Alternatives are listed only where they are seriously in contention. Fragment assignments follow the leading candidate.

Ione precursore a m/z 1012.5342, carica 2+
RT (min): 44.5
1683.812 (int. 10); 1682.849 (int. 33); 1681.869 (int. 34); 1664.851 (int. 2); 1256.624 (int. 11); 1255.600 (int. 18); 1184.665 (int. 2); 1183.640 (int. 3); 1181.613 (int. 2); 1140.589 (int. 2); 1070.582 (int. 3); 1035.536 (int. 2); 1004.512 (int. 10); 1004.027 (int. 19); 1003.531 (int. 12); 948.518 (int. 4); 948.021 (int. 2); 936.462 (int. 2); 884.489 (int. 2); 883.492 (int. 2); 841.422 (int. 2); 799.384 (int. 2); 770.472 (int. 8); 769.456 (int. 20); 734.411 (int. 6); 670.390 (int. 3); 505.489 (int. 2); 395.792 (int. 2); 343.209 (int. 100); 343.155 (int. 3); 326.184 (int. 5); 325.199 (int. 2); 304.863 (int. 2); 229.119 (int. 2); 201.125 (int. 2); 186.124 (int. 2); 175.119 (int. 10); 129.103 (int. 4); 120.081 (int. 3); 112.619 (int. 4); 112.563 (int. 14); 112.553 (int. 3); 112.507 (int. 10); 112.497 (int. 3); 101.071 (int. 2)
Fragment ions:
y3 343.209
b14 1681.869
y7 769.456
prec-17^2+ 1004.027
b10 1255.600
prec-18^2+ 1003.531
y1 175.119
y12^2+ 734.411
y3-17 326.184
y16^2+ 13C 948.518
y6 670.390
y9 1070.582
y10 1183.640
y16^2+ 948.021
y8 884.489
b14-17 1664.851
b7 841.422
Q immonium 101.071
b9 1140.589
y3-18 325.199
Best candidate: ELNAEQRLWDVLVDPAR [99%]
Elemental formula: C89H142N26O28 | Intensity explained: 64% | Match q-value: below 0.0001 | Taxon: Cellulophaga lytica | Order not fixed by the main ion series: L2-E5, Q6-R7, L12-D14, P15-A16

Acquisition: Species in the dataset: Cellulophaga lytica and Pseudosulfitobacter pseudonitzschiae. Sample conditions: material: cells from agar colonies; medium: RMAR agar (1.2% agar). Proteins were digested with trypsin. Tandem mass spectra were obtained on Orbitrap Exploris 480 by means of HCD fragmentation.